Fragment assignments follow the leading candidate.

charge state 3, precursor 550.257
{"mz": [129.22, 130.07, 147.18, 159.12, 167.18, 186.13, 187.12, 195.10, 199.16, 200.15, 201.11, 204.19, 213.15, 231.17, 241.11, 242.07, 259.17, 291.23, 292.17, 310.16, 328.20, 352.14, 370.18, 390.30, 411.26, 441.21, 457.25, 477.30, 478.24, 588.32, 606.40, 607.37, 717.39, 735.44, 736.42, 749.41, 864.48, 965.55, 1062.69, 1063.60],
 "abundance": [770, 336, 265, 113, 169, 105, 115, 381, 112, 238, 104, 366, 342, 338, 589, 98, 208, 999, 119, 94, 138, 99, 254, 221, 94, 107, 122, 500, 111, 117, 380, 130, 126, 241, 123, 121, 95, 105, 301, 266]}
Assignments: 147.18 is y1, 204.19 is y2, 291.23 is y3, 390.30 is y4, 477.30 is y5, 606.40 is y6, 735.44 is y7, 864.48 is y8, 965.55 is y9, 1062.69 is y10, 259.17 is b2, 129.22 is y1-H2O, 588.32 is y6-H2O, 717.39 is y7-H2O, 241.11 is b2-H2O, 370.18 is b3-H2O, 441.21 is b4-H2O, 231.17 is a2, 478.24 is y5 M+1, 607.37 is y6 M+1, 736.42 is y7 M+1
Best hit: EEEAKPTEEESVSGK
Confidence: confident
Modifications: none
Elemental formula: C67H109N17O31
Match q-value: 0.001
Protein match: Titin isoform X1 (LOC726252, A0A7M7GQX0)
Species: Apis mellifera
Observed mass: 1647.749 Da

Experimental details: The sample analysed here came from Apis mellifera. Sample details: material: hemocytes; extract: cell-surface tryptic shaving peptides. The proteins underwent trypsin digestion. These are HCD spectra acquired on Orbitrap Exploris 240. Fragment m/z values are accurate only to about 0.5.